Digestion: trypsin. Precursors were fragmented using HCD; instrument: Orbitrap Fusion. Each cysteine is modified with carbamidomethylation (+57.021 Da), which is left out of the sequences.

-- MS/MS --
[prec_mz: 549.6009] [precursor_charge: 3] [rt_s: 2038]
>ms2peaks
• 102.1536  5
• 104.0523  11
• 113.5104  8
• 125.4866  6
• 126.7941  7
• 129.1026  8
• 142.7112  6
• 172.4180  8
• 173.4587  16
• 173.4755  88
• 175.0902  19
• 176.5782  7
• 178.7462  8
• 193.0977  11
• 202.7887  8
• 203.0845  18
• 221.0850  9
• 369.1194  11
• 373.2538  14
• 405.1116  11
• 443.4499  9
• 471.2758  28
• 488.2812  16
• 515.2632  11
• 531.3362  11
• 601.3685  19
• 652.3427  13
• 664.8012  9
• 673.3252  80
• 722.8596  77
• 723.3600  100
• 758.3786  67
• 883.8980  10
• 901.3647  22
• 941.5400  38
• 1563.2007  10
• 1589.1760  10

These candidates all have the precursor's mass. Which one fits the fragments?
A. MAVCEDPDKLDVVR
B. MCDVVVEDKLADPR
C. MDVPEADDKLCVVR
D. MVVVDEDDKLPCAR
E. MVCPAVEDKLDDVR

Option A, MAVCEDPDKLDVVR. Matched b and y ions per candidate: 9 for A, 1 for B, 2 for C, 2 for D and 1 for E.

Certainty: 99%
Labelled peaks: 104.05 = M immonium; 175.09 = a2; 203.08 = b2; 373.25 = y3; 471.28 = y8^2+; 488.28 = y4; 601.37 = y5; 673.33 = y11^2+; 722.86 = y12^2+; 723.36 = y12^2+ isotope; 758.38 = y13^2+; 941.54 = y8